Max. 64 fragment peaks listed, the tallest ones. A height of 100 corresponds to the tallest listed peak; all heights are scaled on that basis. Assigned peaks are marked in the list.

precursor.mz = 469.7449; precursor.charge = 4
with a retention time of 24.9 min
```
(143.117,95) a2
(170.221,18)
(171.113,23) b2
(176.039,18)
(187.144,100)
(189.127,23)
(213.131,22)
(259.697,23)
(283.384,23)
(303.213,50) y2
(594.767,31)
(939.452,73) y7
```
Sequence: GITINTSHIEYQTDKR
Estimated probability: 60%
Neutral mass: 1874.950 Da

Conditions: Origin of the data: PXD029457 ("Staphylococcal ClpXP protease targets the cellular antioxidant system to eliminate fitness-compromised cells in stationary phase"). Organism: Staphylococcus aureus. Peptides were generated by digestion with trypsin. Instrument used: Orbitrap Fusion Lumos.